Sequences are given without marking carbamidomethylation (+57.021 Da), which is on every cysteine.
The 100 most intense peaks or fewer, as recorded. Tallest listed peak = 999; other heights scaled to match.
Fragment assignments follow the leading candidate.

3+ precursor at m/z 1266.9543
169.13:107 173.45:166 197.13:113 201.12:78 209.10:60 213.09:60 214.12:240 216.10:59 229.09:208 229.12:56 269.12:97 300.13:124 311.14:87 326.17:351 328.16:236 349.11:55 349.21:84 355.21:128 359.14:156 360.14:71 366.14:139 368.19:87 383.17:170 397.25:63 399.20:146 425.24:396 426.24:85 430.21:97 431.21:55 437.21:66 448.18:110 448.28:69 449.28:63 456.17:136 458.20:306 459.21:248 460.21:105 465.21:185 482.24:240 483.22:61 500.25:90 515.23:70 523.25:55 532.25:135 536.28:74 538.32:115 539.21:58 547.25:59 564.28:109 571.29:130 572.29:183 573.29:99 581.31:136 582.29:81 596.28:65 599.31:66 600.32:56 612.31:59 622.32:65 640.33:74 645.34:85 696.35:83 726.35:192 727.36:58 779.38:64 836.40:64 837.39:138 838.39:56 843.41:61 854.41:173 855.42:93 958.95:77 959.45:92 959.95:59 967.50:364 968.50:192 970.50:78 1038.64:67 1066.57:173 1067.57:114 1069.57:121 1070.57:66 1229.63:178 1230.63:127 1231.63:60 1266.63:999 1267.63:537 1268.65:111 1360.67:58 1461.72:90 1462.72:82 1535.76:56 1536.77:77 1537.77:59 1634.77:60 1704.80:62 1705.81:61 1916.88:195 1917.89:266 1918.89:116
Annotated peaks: 355.21 -> y3 +HAK; 612.31 -> y5 +EQ; 726.35 -> y6 +N; 854.41 -> y7 +Q; 967.50 -> y8 +I; 1066.57 -> y9 +V; 1229.63 -> y10 +Y; 1360.67 -> y11 +M; 1461.72 -> y12 +T; 1704.80 -> y15 +AGD; 1916.88 -> y17 +PD; 958.95 -> y17^2+; 214.12 -> b2 +VN; 328.16 -> b3 +N; 399.20 -> b4 +A; 500.25 -> b5 +T; 599.31 -> b6 +V; 201.12 -> y2-NH3; 836.40 -> y7-H2O; 837.39 -> y7-NH3; 311.14 -> b3-NH3; 482.24 -> b5-H2O; 483.22 -> b5-NH3; 581.31 -> b6-H2O; 582.29 -> b6-NH3; 300.13 -> int(NNA); 326.17 -> int(PVE); 425.24 -> int(PVEV); 456.17 -> int(PDAGD); 538.32 -> int(PVEVI); 426.24 -> int(PVEV) iso1; 727.36 -> y6 iso1; 838.39 -> y7-NH3 iso1; 855.42 -> y7 iso1; 959.45 -> y17^2+ iso1; 959.95 -> y17^2+ iso2; 968.50 -> y8 iso1; 1067.57 -> y9 iso1; 1230.63 -> y10 iso1; 1231.63 -> y10 iso2; 1462.72 -> y12 iso1; 1705.81 -> y15 iso1; 1917.89 -> y17 iso1; 1918.89 -> y17 iso2
Rank 1: VNNATVSQPVEVIGFNNVPDAGDTMYVIQNEQHAK
ID confidence: secure, 99%
Mods: none
Molecular formula: C164H256N46O56S
Share of listed intensity explained: 47%
Bond coverage: 16 of 34
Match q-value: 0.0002
Protein match: Translation initiation factor IF-2 (infB, Q8R5Z1)
Protein positions: 465-499
Protein's organism: Fusobacterium nucleatum
Neutral mass: 3797.841 Da

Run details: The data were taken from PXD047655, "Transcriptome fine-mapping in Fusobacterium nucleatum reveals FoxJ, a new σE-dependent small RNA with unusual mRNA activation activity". The analysed material came from Fusobacterium nucleatum subsp. nucleatum ATCC 23726. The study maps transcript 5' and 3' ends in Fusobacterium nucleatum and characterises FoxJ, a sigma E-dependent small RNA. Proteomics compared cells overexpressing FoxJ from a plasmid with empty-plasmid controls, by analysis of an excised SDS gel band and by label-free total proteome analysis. Experimental condition: strain: ATCC 23726; material: cells; genome: NZ_CP028109.1. The peptides come from proteins digested with trypsin. Fragmentation was carried out by HCD, with Orbitrap Fusion as the instrument.